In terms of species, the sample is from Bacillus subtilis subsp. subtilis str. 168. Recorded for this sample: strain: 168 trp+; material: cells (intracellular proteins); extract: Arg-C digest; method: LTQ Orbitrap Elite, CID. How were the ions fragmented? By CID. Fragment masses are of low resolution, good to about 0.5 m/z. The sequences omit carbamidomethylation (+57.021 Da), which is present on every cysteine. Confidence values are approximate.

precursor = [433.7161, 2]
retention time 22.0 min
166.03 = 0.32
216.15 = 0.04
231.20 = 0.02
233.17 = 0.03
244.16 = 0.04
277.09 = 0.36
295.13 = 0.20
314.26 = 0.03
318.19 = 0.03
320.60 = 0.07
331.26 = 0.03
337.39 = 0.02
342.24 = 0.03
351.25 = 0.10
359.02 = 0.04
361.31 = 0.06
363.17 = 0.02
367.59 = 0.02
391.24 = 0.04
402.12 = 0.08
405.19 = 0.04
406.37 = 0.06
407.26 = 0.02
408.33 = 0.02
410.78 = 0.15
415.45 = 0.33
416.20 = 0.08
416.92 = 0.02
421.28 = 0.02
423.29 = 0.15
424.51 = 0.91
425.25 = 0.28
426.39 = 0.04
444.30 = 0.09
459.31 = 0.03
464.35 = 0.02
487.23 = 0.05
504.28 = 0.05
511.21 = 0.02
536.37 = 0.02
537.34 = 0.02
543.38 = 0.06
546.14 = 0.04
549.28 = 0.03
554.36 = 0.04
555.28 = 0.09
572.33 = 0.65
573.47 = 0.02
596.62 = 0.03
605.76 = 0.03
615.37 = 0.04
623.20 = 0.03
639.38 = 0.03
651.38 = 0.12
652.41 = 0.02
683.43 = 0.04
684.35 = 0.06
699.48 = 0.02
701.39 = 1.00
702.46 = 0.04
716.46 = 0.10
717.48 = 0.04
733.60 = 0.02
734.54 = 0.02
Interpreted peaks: y1 +F 166.03, y2 +E 295.13, y3 +Q 423.29, y4 +L 536.37, b2 +KD 244.16, b3 +S 331.26, b4 +L 444.30, b5 +Q 572.33, b6 +E 701.39, b6++ 351.25, y3-H2O 405.19, b3-NH3 314.26, b5-H2O 554.36, b5-NH3 555.28, b6-H2O 683.43, b6-NH3 684.35, a2 216.15, p-H2O++ 424.51, b5 13C 573.47, b6 13C 702.46
Best match: KDSLQEF (98%)
PTMs: none
Chemical formula: C38H59N9O14
Error: -0.6 ppm
Share of listed intensity explained: 60%
Bond coverage: 5 of 6
Protein's organism: Bacillus subtilis
Cleavage: one end was not made by the enzyme